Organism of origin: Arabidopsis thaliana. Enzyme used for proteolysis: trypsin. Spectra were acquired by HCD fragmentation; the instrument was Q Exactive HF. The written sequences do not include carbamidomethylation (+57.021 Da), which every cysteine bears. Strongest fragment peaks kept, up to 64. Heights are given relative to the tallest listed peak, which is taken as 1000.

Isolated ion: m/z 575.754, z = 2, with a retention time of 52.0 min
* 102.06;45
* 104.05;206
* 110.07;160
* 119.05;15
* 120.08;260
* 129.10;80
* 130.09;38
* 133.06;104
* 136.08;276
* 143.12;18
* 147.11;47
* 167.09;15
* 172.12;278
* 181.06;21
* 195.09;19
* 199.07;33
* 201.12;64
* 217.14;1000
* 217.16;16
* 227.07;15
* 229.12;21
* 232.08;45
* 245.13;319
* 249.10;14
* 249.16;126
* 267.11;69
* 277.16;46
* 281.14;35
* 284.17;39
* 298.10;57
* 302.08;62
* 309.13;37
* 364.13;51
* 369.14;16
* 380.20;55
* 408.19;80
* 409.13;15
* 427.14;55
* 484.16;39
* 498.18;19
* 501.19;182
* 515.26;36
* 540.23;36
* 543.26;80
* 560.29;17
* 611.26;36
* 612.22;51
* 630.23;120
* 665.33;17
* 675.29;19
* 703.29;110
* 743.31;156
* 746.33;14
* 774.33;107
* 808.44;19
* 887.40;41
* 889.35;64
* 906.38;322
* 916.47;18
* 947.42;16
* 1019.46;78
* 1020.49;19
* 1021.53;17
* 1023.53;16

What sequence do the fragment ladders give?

The precursor appears at m/z 575.754 with charge 2+; its neutral mass is 1149.493 Da.

From a start of water plus a proton (19.018), the y ions read from the C-terminal end:
y1 133.06: +114.04 = N
y3 364.13: +231.07 = perhaps A + C(+57.02) (order unknown)
y4 501.19: +137.06 = H
y5 630.23: +129.04 = E
y6 743.31: +113.08 = L/I
y7 906.38: +163.07 = Y
y8 1019.46: +113.08 = L/I
The gap from the last y ion to the whole peptide (MH+) is 131.04, which corresponds to M

The b-ion series, read from the N-terminus, with a start of 1.007 (one proton):
b2 245.13: +244.12 = perhaps F + P, or L/I + M (order unknown)
b3 408.19: +163.06 = Y

What the steps support is MLYLEH[gap 231.07]N; they leave the rest open. L is written for L/I.

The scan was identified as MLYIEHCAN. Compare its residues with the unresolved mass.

- C(+57.02)A: calculated 231.068, observed 231.07
Its calculated mass is 1149.495 Da, and the precursor gives 1149.493.

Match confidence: firm, 99%
Peak annotations: 102.06 imm. E; 104.05 imm. M; 110.07 imm. H; 133.06 y1; 136.08 imm. Y; 217.14 a2; 232.08 internal CA; 245.13 b2; 249.10 internal EH-H2O; 249.16 internal LY-CO; 267.11 internal EH; 277.16 internal LY; 298.10 internal HC; 364.13 y3; 369.14 internal HCA; 380.20 internal IEH; 408.19 b3; 409.13 internal EHC-H2O; 427.14 internal EHC; 484.16 y4-NH3; 498.18 internal EHCA; 501.19 y4; 543.26 internal YIEH; 612.22 y5-H2O; 630.23 y5; 743.31 y6; 889.35 y7-NH3; 906.38 y7; 1019.46 y8